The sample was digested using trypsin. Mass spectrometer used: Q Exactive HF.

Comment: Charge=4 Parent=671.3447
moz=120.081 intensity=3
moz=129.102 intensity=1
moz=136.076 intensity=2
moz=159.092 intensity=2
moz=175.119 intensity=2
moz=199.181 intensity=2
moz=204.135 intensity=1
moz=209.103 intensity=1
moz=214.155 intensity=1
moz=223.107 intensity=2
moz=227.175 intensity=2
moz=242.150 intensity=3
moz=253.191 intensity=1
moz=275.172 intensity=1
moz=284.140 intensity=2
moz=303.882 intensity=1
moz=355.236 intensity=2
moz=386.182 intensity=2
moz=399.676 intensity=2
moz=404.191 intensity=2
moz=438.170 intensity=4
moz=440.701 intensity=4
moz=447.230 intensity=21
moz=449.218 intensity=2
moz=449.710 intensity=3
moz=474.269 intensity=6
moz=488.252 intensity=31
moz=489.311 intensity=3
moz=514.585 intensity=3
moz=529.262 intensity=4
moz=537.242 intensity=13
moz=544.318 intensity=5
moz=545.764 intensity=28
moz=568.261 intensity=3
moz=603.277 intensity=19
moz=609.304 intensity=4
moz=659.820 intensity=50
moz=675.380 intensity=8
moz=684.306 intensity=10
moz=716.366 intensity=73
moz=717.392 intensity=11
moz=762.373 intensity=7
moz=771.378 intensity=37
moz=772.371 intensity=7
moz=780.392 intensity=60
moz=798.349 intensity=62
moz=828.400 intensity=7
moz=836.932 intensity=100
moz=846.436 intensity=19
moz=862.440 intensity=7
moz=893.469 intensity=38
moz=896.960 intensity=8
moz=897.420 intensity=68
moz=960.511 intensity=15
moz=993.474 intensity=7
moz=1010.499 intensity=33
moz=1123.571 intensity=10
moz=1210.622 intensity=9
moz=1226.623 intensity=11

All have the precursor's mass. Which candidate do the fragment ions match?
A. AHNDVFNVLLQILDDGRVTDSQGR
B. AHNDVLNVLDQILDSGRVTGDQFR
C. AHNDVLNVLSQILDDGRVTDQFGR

A
The counts of b and y ions that match are 20 for A, 4 for B and 4 for C.

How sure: confident
What each peak is: 120.081 -> Imm-F | 175.119 -> y1 | 199.181 -> int(LL-CO) | 209.103 -> b2 | 214.155 -> int(LQ-CO) | 227.175 -> int(LL) | 242.150 -> int(LQ) | 355.236 -> int(LLQ) | 399.676 -> b7²⁺ | 438.170 -> b4 | 440.701 -> b8-NH3²⁺ | 447.230 -> y4 | 449.218 -> b8²⁺ | 474.269 -> int(FNVL) | 488.252 -> y9²⁺ | 537.242 -> b5 | 545.764 -> y10²⁺ | 603.277 -> y11²⁺ | 659.820 -> y12²⁺ | 684.306 -> b6 | 716.366 -> y13²⁺ | 762.373 -> y7 | 771.378 -> y14-H2O²⁺ | 780.392 -> y14²⁺ | 798.349 -> b7 | 836.932 -> y15²⁺ | 893.469 -> y16²⁺ | 897.420 -> b8 | 993.474 -> b9-NH3 | 1010.499 -> b9